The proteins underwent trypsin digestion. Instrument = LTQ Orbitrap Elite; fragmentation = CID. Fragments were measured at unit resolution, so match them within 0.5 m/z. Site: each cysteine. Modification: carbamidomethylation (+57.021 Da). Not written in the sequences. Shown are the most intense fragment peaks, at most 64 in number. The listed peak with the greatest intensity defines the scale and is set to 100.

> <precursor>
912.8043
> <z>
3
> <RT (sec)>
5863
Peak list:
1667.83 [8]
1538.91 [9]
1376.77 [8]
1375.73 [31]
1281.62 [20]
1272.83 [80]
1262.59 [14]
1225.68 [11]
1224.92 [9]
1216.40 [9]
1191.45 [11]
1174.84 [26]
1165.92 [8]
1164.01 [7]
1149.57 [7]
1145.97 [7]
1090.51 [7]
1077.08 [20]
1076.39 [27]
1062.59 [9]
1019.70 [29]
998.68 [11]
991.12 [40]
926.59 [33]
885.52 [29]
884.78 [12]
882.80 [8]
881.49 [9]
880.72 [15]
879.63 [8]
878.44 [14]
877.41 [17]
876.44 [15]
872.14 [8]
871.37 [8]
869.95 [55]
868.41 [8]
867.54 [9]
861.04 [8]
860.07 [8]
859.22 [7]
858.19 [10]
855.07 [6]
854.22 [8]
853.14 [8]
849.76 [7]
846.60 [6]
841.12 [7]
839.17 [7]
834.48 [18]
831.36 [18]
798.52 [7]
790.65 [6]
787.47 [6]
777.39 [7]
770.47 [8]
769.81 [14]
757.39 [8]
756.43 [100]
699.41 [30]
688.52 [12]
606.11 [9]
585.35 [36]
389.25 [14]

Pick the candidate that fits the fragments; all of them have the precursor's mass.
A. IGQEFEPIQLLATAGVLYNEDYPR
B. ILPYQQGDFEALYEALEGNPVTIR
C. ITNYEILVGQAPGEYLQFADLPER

B, which is ILPYQQGDFEALYEALEGNPVTIR.

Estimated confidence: 99%
Fragment annotation:
  756.43 y(7)
  1272.83 b(23)-H2O 2+
  869.95 b(15) 2+
  991.12 b(17) 2+
  585.35 y(5)
  926.59 b(16) 2+
  1375.73 b(12)
  699.41 y(6)
  885.52 y(8)
  1019.70 b(18) 2+
  1076.39 b(19) 2+
  1174.84 b(21) 2+
  1281.62 b(23) 2+
  834.48 b(14) 2+
  1262.59 b(11)
  769.81 b(13) 2+
  389.25 y(3)
  688.52 b(12) 2+
  1191.45 b(10)
  998.68 y(9)
  1224.92 b(22) 2+
  867.54 y(8)-H2O
  1062.59 b(9)
  1376.77 b(12) M+1
  861.04 b(15)-H2O 2+
  757.39 y(7) M+1
  1667.83 b(14)